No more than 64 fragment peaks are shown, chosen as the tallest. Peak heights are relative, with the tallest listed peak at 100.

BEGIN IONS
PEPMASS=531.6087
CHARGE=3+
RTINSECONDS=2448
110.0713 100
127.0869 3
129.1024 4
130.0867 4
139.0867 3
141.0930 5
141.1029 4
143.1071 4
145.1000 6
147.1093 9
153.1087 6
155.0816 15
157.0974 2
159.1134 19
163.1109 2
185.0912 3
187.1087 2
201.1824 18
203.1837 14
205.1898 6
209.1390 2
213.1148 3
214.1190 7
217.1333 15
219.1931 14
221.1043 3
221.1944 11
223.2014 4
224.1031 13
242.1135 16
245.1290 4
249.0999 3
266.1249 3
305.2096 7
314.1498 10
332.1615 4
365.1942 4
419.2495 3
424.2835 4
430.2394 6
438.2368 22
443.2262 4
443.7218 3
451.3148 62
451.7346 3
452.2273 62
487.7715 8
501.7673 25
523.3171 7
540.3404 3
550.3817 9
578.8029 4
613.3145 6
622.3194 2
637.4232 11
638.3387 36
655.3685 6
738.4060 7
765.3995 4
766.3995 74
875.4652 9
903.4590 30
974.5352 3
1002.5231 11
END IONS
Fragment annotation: 523.32: b2 +[iTRAQ8plex]-FA; 638.34: b3 +D; 766.40: b4 +Q; 903.46: b5 +H; 452.23: b5^2; 1002.52: b6 +V; 501.77: b6^2; 578.80: b8^2 +PG; 622.32: b9^2 +S; 332.16: y3-H2O; 443.23: b5-H2O^2; 443.72: b5-NH3^2; 613.31: b9-H2O^2; 424.28: a1; 738.41: a4; 875.47: a5; 974.54: a6; 127.09: int. PG-CO; 155.08: int. PG; 157.10: int. SP-CO; 185.09: int. SP; 217.13: int. PF-CO; 224.10: int. PGS-H2O; 242.11: int. PGS; 245.13: int. PF; 266.12: int. QH; 365.19: int. QHV; 110.07: imm H; 305.21: tag ion
Possible peptides:
* [iTRAQ8plex]-FADQHVPGSPFS (0.90)
Formula: C66[13C]7H105N18[15N]O21 | Precursor mass error: +6.6 ppm | Matched intensity: 61% | Bonds covered: 7 of 11 | Cleavage: one end was not made by the enzyme | Stretches of unproven order: F1-A2, P7-G8, P10-S12

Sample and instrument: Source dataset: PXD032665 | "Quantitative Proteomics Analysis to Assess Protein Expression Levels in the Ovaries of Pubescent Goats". Biological source: Capra hircus. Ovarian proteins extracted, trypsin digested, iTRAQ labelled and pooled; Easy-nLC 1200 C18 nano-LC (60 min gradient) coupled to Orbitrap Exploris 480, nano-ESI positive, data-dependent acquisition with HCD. The sample was digested using trypsin.